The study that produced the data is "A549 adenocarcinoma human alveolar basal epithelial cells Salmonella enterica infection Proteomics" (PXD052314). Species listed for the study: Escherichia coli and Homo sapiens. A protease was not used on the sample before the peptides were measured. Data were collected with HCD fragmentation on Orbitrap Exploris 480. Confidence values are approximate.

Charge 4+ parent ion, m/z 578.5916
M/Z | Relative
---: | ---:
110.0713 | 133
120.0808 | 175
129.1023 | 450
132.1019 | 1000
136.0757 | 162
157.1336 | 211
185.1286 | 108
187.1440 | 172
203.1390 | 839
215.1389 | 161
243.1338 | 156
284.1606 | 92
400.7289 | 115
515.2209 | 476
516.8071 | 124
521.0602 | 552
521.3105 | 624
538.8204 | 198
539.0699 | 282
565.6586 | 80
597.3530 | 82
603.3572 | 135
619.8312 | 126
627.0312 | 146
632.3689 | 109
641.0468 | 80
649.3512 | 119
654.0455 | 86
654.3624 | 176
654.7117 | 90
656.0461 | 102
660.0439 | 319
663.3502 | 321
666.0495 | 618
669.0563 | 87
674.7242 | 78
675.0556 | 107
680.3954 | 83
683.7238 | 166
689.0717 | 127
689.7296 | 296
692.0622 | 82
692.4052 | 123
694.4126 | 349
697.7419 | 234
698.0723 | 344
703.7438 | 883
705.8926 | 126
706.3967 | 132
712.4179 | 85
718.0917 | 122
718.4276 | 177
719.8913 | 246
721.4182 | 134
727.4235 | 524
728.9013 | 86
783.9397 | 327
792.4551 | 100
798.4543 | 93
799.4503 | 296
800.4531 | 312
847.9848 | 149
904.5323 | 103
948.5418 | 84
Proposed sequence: RNEDVQLRLNSIKKLSTIAL, firm
PTMs: none
Chemical formula: C100H179N31O31
Calculated mass: 2310.3383 Da
Precursor mass error: -0.4 ppm
Explained intensity: 43%
Order not fixed by the main ion series: R1-D4, V5-N10
What each peak is: 132.1019 is y1, 185.1286 is y2-H2O, 187.1440 is TI-CO internal, 203.1390 is y2, 215.1389 is TI internal, 515.2209 is b4, 565.6586 is b14+++, 603.3572 is b15+++, 619.8312 is b10++, 632.3689 is b16+++, 663.3502 is b11++, 666.0495 is b17+++, 703.7438 is b18+++, 719.8913 is b12++, 727.4235 is b19+++, 783.9397 is b13++, 847.9848 is b14++, 904.5323 is b15++